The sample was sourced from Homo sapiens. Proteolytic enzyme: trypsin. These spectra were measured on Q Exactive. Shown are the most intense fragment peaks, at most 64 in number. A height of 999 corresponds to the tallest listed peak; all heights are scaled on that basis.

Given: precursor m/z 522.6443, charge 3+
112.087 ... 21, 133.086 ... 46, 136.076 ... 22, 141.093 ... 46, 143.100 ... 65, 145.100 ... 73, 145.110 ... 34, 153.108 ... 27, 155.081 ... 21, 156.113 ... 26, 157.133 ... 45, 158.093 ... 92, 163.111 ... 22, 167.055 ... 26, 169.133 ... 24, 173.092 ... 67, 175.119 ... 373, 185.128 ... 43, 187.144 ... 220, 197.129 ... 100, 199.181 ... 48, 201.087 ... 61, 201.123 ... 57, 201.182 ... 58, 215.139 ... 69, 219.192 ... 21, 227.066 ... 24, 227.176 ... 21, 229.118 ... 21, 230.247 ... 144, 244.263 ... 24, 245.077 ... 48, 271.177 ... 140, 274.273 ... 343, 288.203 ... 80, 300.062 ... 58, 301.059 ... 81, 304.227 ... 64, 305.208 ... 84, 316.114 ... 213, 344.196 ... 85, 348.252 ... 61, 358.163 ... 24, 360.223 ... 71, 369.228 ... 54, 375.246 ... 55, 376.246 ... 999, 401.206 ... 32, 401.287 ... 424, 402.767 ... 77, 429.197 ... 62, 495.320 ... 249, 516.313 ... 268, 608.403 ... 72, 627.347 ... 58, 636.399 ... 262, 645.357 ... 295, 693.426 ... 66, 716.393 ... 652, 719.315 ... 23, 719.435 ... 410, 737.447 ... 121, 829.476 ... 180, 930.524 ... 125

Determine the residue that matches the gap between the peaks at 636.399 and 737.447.
The spacing comes out at 101.048. That corresponds to threonine (T), residue mass 101.048.

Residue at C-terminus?
Residue: arginine (R).

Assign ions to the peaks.
immonium R-NH3 112.087 | LA-CO internal 157.133 | y1-NH3 158.093 | AE-CO internal 173.092 | y1 175.119 | LA internal 185.128 | LT-CO internal 187.144 | LT-H2O internal 197.129 | IL-CO internal 199.181 | AE internal 201.087 | DI-CO internal 201.123 | LT internal 215.139 | ED-H2O internal 227.066 | IL internal 227.176 | DI internal 229.118 | ED internal 245.077 | y2-NH3 271.177 | y2 288.203 | AED internal 316.114 | a1 348.252 | EDI internal 358.163 | b1 376.246 | y3 401.287 | LAED internal 429.197 | a2 495.320 | y4 516.313 | a3 608.403 | y5-H2O 627.347 | b3 636.399 | y5 645.357 | y6 716.393 | b4-H2O 719.435 | b4 737.447 | y7 829.476 | y8 930.524

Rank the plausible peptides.
[iTRAQ8plex]-AFLTLAEDILR
Probability: 0.99
Runners-up: none found

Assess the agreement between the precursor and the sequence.
The calculated m/z is 522.6450, so the error is -1.3 ppm.

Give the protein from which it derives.
Ras-related protein Rab-10 (RAB10, P61026), residues 162 to 172.